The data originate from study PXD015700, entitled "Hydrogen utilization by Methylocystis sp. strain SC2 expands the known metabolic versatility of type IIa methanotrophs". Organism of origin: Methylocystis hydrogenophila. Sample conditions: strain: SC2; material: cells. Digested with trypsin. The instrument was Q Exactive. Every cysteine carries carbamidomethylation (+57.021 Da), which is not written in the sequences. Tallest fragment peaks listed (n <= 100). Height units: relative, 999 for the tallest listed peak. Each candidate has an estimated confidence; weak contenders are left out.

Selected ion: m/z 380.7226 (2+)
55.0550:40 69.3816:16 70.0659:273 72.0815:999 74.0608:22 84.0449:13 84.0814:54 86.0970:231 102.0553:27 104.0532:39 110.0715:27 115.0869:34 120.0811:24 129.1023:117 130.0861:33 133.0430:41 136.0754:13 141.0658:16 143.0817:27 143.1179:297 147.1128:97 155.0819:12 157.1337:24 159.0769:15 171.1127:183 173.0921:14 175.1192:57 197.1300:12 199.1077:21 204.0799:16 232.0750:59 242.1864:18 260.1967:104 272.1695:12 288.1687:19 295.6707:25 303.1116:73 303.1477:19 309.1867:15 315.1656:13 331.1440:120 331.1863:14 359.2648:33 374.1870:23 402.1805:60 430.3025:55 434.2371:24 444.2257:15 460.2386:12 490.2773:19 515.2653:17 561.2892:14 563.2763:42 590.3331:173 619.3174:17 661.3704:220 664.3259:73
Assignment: VACAVLK, probability 99%
PTMs: only the fixed ones
Error: -0.9 ppm
Bond coverage: 6 of 6
Observed mass: 759.431 Da
Order not shown by the fragments: none
Explained peaks: {"Imm-V": 72.0815, "a2": 143.1179, "Imm-L/I": 86.0970, "y6": 661.3704, "b2": 171.1127, "y5": 590.3331, "b3": 331.1440, "y1-H2O": 129.1023, "y2": 260.1967, "y1": 147.1128, "int(ACA)": 303.1116, "b4": 402.1805, "int(AC)": 232.0750, "y4": 430.3025, "Imm-K-NH3": 84.0814, "Imm-C(cam)": 133.0430, "y3": 359.2648, "y1-NH3": 130.0861, "y5²⁺": 295.6707, "a4": 374.1870, "a3": 303.1477, "y2-H2O": 242.1864, "int(AC-CO)": 204.0799, "int(CAVL)": 444.2257, "y6²⁺": 331.1863}